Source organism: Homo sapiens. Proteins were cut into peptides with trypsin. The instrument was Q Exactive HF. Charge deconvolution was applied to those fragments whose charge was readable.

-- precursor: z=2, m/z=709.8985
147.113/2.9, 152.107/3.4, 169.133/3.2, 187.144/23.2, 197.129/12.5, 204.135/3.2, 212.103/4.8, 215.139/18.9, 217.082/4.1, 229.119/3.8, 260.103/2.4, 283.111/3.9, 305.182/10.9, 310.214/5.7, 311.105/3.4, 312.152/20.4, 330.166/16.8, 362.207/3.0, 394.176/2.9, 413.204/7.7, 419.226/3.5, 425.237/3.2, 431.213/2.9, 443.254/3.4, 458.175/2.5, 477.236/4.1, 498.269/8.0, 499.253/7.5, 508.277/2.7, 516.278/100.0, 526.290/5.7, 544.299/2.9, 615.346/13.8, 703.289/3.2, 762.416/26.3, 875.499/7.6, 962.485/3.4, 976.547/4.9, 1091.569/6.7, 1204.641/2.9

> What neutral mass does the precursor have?
(m/z − 1.00728) × 2 = 1417.782 Da.

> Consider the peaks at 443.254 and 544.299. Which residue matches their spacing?
The spacing comes out at 101.045. That corresponds to threonine (T), residue mass 101.048.

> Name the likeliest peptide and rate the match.
LTLDTIFVPNTGK
P(correct): 99%
Also possible: none in contention

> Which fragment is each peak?
- y1, 147.113
- y2, 204.135
- y3, 305.182
- y4, 419.226
- y5, 516.278
- y6, 615.346
- y7, 762.416
- y8, 875.499
- y9, 976.547
- y10, 1091.569
- b2, 215.139
- b4, 443.254
- b5, 544.299
- y5-H2O, 498.269
- y5-NH3, 499.253
- b2-H2O, 197.129
- b3-H2O, 310.214
- b4-H2O, 425.237
- b5-H2O, 526.290
- a2, 187.144
- int(PN), 212.103
- int(DT), 217.082
- int(LD), 229.119
- int(TLD), 330.166
- int(TIF), 362.207
- int(TLDT), 431.213
- int(DTIF), 477.236

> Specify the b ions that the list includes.
b2, b4 and b5.